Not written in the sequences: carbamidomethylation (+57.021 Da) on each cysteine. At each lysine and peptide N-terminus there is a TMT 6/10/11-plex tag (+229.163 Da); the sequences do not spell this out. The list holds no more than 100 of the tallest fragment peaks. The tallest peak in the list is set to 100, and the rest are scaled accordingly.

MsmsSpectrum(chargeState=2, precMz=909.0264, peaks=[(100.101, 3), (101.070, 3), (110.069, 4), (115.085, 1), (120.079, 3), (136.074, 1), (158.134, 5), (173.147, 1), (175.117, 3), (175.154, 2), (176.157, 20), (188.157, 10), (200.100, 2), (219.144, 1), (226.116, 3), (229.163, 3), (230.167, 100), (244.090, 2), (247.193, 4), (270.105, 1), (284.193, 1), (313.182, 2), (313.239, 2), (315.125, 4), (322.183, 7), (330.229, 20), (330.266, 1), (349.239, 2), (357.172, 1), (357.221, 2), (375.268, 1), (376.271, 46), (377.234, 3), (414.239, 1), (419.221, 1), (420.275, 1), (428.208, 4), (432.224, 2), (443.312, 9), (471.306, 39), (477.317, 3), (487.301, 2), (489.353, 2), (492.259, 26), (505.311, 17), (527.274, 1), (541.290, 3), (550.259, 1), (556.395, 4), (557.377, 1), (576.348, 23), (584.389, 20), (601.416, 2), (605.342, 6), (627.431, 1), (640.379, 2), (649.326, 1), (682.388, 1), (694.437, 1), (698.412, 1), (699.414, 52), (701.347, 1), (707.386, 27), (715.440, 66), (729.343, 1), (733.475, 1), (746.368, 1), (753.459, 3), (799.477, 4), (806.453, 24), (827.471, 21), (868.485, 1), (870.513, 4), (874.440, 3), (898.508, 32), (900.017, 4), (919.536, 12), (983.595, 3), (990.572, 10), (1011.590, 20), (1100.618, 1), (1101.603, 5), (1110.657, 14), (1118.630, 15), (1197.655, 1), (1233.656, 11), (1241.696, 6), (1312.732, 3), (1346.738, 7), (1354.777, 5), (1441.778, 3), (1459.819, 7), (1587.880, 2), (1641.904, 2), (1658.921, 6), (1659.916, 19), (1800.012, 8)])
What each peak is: 376.271: y1; 505.311: y2; 576.348: y3; 707.386: y4; 806.453: y5; 919.536: y6; 990.572: y7; 1118.630: y8; 1233.656: y9; 1346.738: y10; 1459.819: y11; 471.306: b2; 584.389: b3; 699.414: b4; 827.471: b5; 898.508: b6; 1011.590: b7; 1110.657: b8; 1241.696: b9; 1312.732: b10; 1441.778: b11; 487.301: y2-H2O; 1100.618: y8-H2O; 1101.603: y8-NH3; 682.388: b4-NH3; 330.229: a1; 443.312: a2; 556.395: a3; 799.477: a5; 870.513: a6; 983.595: a7; 900.017: parent-H2O++; 200.100: internal QA; 244.090: internal DQ; 284.193: internal AIV; 313.182: internal QAI; 315.125: internal DQA; 357.172: internal LDQ; 428.208: internal LDQA; 101.070: Q immonium; 230.167: intact tag
Possible sequences:
  QLLDQAIVMAEK, 0.99
Chemical formula: C75[13C]8H143N17[15N]2O23S
Precursor mass error: -8.3 ppm
Share of listed intensity explained: 69%
Bonds covered: 11 of 11
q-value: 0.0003
Protein: Dolichyl-diphosphooligosaccharide--protein glycosyltransferase subunit 1 (NEMVEDRAFT_v1g241029, A7RVR9)
Organism: Nematostella vectensis
Precursor neutral mass: 1816.038 Da
Order not shown by the fragments: none

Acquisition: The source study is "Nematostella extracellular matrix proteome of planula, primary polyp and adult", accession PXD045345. organism=Nematostella vectensis. The study defines the extracellular matrix proteome (matrisome) of the sea anemone Nematostella vectensis and how it changes across life stages. Decellularized mesoglea from planula larvae (3 dpf), primary polyps (10 dpf) and adults was analysed in biological triplicates by TMT9plex quantitative proteomics with high pH fractionation. Digest: trypsin. The mass spectrometer was Q Exactive.